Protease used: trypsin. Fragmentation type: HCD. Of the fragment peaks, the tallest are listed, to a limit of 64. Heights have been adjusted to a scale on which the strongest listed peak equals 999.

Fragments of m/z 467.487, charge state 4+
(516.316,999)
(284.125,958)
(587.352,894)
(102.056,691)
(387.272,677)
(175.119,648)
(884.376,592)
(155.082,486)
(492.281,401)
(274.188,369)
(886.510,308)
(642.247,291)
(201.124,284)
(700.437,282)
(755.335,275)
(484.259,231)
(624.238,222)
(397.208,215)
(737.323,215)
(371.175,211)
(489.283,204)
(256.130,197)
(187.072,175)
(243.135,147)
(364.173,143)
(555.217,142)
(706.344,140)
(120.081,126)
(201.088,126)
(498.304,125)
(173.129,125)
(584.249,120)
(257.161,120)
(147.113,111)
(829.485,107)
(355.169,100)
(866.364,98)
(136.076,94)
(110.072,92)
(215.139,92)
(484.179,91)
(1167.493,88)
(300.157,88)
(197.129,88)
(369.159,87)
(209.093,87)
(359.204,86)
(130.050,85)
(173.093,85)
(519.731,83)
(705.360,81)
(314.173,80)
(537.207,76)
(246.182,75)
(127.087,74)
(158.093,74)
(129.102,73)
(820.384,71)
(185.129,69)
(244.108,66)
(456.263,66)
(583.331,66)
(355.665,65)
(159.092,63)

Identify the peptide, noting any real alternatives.
GSDHSASLEPGELAELVR - 0.99

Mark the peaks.
ion	m/z
imm. E	102.056
imm. H	110.072
PG-CO internal	127.087
PG internal	155.082
y1-NH3	158.093
AE-CO internal	173.093
SL-CO internal	173.129
y1	175.119
LA internal	185.129
GE internal	187.072
AE internal	201.088
SL internal	201.124
LE-CO internal	215.139
LE internal	243.135
y2-NH3	257.161
y2	274.188
EPG internal	284.125
GEL internal	300.157
ELA internal	314.173
y3	387.272
LEPG internal	397.208
b5	484.179
y9++	492.281
y4-H2O	498.304
y4	516.316
b11++	519.731
b6-H2O	537.207
b6	555.217
b12++	584.249
y5	587.352
b7-H2O	624.238
b7	642.247
y6	700.437
b8-H2O	737.323
b8	755.335
y7	829.485
b9-H2O	866.364
b9	884.376
b12	1167.493
Probably mixed in: C(+57.02)PLLVDSEGWVK (3+), giving y1 147.113, y2 246.182, b3 371.175, b4 484.259, y4 489.283, b5 583.331, y6 705.360, y7 820.384